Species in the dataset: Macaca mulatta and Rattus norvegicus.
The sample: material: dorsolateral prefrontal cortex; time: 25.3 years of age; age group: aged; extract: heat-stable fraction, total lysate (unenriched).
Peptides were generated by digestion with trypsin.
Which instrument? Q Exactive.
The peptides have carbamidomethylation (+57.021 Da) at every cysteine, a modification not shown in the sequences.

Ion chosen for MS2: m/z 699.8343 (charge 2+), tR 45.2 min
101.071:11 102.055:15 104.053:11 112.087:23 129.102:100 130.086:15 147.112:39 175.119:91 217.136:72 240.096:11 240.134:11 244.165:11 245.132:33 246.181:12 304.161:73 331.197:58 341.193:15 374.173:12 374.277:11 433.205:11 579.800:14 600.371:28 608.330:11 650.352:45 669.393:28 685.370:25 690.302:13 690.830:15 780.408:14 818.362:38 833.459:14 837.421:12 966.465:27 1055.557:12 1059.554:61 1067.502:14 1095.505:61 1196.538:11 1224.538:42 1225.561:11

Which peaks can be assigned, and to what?
y_1 175.119, y_2 304.161, b_9 1095.505, b_10 1224.538, y_6 818.362, b_8 966.465, imm. R-NH3 112.087, imm. E 102.055, prec-H2O²⁺ 690.830, y_9²⁺ 579.800, y_5 690.302, b_7 837.421, imm. Q 101.071, y_3 433.205

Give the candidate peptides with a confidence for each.
- (pyro)-QEALRQQEEER: 99%

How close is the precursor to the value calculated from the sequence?
The calculated m/z equals 699.8340; accordingly, the error equals +0.4 ppm.

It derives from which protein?
Complexin-2 (Cplx2, P84087, Rattus norvegicus), residues 38 to 48.

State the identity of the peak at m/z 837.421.
m/z 837.421 is identified as b_7, representing the first 7 residues (QEALRQQ), charge 1+.

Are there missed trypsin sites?
Yes, 1; the enzyme did not cut after R5.